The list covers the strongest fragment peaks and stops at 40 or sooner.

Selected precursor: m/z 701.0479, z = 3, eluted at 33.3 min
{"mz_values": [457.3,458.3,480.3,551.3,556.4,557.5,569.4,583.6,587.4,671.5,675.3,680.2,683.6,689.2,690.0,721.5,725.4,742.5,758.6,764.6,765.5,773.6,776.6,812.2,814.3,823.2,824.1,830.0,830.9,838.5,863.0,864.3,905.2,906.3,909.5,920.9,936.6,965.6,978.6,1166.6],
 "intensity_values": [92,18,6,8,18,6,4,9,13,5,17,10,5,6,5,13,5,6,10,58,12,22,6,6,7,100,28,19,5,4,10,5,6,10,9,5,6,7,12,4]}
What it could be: {"VGGAQAVAALAYGTESVVPVNK": "90%"}
Modified residues: none
Chemical formula: C93H153N25O30
Calculated mass: 2100.1215 Da
Mass error: +0.2 ppm
Share of listed intensity explained: 57%
Protein: Histidinol dehydrogenase (hisD, A0AAC9QSJ8)
Residues: 183-204
Organism: Eubacterium limosum
Order taken from the database: V1-L10, Y12-E15, S16-V17, P19-K22
Annotation: y4 at 457.3, y5 at 556.4, y7 at 742.5, b10 at 838.5, b11 at 909.5, b17++ at 773.6, b18++ at 823.2, b15-H2O++ at 671.5, b17-H2O++ at 764.6, y4 iso1 at 458.3, y5 iso1 at 557.5

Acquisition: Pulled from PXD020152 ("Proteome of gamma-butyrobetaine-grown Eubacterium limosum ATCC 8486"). Sample species: Eubacterium limosum. Conditions of this sample: strain: ATCC 8486; genome: CP019962.1; material: cells; treatment: gamma-butyrobetaine as growth substrate; dose: 50 mM; medium: defined anaerobic low salt medium. The proteins were cleaved with trypsin. Measured on Orbitrap Fusion. The fragment scans are low resolution (about ±0.5 m/z).